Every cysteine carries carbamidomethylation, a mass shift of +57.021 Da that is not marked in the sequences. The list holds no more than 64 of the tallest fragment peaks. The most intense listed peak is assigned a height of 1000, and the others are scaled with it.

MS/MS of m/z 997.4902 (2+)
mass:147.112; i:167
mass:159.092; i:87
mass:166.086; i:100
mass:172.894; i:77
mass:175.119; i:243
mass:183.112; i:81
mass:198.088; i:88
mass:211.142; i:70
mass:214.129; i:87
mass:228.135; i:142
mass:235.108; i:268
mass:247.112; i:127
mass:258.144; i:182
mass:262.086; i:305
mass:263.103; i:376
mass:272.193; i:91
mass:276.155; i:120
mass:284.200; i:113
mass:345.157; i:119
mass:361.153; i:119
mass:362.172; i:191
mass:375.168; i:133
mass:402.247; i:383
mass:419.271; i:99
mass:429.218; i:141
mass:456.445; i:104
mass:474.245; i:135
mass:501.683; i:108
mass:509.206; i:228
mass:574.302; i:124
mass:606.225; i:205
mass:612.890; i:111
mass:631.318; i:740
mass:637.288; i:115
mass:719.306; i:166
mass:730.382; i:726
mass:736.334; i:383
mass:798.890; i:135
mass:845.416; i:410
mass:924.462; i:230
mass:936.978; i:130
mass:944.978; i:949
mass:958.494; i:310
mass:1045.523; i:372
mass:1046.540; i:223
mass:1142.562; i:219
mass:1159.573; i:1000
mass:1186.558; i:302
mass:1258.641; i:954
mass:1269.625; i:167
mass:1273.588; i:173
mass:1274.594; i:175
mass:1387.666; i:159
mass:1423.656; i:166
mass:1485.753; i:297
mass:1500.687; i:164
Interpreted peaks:
ion	m/z
y1 +R	175.119
y3 +NI	402.247
y5 +GD	574.302
y6 +G	631.318
y7 +V	730.382
y8 +D	845.416
y9 +L	958.494
y10 +S	1045.523
y11 +N	1159.573
y12 +V	1258.641
y14 +NL	1485.753
b2 +DF	263.103
b3 +V	362.172
b4 +M(ox)	509.206
b6 +NL	736.334
b5-NH3	606.225
b6-NH3	719.306
a2	235.108
int NL	228.135
int VM(ox)	247.112
int M(ox)N	262.086
int VM(ox)N	361.153
int M(ox)NL	375.168
Top candidate: DFVM(ox)NLVNSLDVGGDNIR
ID confidence: 0.99
PTMs: oxidation on M4; Molecular formula: C84H136N24O30S; Monoisotopic mass: 1992.9575 Da; Mass error: +4.2 ppm; Bonds covered: 13 of 17; Stretches of unproven order: D1-F2, N5-L6, G14-D15, N16-I17

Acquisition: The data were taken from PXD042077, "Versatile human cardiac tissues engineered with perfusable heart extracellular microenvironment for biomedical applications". The sample is from Sus scrofa domesticus. Sample conditions: material: decellularized heart extracellular matrix hydrogel. Enzyme used for proteolysis: trypsin. These are HCD spectra acquired on Q Exactive HF.